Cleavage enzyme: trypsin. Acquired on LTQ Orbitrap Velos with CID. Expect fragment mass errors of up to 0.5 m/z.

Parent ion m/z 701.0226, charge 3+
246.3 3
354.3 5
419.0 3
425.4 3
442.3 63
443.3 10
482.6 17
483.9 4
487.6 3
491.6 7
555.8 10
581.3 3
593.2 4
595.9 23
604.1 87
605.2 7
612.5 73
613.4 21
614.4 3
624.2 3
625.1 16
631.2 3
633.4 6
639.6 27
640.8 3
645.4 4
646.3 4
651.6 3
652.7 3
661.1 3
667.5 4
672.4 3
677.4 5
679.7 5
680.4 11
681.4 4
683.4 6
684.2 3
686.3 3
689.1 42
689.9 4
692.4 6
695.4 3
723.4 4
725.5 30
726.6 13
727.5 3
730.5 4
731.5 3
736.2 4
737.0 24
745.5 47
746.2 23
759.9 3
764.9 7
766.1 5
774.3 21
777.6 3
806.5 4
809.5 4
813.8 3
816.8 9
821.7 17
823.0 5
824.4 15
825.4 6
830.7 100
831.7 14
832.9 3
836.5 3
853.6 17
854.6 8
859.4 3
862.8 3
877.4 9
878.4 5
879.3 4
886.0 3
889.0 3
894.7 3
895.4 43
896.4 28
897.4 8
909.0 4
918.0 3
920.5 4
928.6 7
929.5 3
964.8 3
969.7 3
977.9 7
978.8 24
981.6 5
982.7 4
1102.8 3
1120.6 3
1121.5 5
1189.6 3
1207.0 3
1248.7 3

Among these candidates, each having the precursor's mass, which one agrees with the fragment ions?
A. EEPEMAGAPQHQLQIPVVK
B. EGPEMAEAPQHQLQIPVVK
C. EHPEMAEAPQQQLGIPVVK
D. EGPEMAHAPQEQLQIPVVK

C. Match counts for b and y ions: 11 for A, 12 for B, 26 for C and 13 for D.

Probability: 99%
Peak labels:
830.7 → b15++
604.1 → y11++
612.5 → y6+
442.3 → y4+
745.5 → b13++
895.4 → b8+
689.1 → b12++
725.5 → y7+
896.4 → b8+ isotope
639.6 → y12++
774.3 → b14++
613.4 → y6+ isotope
853.6 → y8+
625.1 → b11++
824.4 → b7+
726.6 → y7+ isotope
443.3 → y4+ isotope
877.4 → b8-H2O+
854.6 → y8+ isotope
928.6 → b17++
825.4 → b7+ isotope
981.6 → y9+
878.4 → b8-H2O+ isotope
677.4 → b6-H2O+
982.7 → y9+ isotope
836.5 → y8-NH3+
1248.7 → b11+
624.2 → b5+
695.4 → b6+
246.3 → y2+
1120.6 → b10+